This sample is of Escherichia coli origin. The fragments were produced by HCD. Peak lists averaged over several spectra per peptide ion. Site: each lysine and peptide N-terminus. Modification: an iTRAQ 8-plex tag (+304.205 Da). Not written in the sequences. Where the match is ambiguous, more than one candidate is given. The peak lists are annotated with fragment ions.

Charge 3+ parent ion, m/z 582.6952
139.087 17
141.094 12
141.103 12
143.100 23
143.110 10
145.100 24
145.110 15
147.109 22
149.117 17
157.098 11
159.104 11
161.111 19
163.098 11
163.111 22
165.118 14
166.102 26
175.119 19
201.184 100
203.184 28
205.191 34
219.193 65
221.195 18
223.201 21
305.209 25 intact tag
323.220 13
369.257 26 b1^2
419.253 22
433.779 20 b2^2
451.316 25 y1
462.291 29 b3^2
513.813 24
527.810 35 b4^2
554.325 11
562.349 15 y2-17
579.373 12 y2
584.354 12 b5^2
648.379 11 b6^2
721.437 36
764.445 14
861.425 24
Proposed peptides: {"KEGMIQK": "99%"}
Share of listed intensity explained: 23% | Protein's organism: Escherichia coli | Stretches of unproven order: none